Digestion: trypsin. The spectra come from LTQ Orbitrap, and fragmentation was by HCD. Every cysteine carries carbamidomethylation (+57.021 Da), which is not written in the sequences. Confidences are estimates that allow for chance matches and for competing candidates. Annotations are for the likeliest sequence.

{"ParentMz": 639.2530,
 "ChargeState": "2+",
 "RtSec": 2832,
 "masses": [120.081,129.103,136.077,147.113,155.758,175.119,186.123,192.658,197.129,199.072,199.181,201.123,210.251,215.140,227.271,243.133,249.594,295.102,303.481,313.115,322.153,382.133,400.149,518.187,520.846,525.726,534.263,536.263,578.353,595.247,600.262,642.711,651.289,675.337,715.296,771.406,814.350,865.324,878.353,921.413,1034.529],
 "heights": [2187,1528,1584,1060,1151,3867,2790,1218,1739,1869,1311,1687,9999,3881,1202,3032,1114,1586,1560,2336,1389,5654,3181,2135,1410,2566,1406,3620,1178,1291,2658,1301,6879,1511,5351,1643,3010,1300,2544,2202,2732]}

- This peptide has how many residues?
  10 residues.

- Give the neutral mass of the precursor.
  1276.491 Da. Working: subtract the proton mass 1.00728 from the m/z, then multiply by 2.

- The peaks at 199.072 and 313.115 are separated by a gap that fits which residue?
  Between the peaks lies a gap of 114.043, matching asparagine (N), for which the residue mass is 114.043.

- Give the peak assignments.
  y_1 +R = 175.119, y_2 +M(+15.99) = 322.153, y_4 +MF = 600.262, y_5 +D = 715.296, y_6 +Y = 878.353, b_2 +(-17.03)-QS = 199.072, b_3 +N = 313.115, b_4 +S = 400.149, y_4-CH4SO = 536.263, y_5-CH4SO = 651.289, b_3-H2O = 295.102, b_4-H2O = 382.133, Imm-F = 120.081, Imm-Y = 136.077

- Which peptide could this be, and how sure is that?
  1. (-17.03)-QSNSYDMFM(+15.99)R (85%)
2. (-17.03)-QSNSYDM(+15.99)FMR (15%)
Localization is not certain.